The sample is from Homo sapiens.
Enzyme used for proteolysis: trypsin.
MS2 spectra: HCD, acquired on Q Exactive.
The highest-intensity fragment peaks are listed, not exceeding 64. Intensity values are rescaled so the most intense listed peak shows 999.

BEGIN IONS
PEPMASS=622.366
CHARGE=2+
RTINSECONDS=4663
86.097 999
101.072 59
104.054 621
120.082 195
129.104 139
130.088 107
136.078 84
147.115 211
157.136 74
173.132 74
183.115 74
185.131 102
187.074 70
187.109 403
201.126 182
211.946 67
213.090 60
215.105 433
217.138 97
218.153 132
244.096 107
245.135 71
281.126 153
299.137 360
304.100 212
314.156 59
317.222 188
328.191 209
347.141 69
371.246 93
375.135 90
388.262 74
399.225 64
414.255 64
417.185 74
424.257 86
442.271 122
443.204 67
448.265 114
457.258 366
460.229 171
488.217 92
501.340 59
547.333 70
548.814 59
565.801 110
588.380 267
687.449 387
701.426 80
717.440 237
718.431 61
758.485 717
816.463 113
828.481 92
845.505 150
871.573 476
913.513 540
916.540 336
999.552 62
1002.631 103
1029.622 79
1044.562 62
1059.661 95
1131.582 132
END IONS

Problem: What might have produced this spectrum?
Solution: DVIAQGIVMAVK [98%]

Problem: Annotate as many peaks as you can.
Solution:
* 147.115 = y1
* 317.222 = y3
* 448.265 = y4
* 547.333 = y5
* 717.440 = y7
* 845.505 = y8
* 916.540 = y9
* 1029.622 = y10
* 215.105 = b2
* 328.191 = b3
* 399.225 = b4
* 129.104 = y1-H2O
* 130.088 = y1-NH3
* 828.481 = y8-NH3
* 187.109 = a2
* 86.097 = Imm-L/I
* 101.072 = Imm-Q
* 104.054 = Imm-M

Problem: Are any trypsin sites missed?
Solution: No.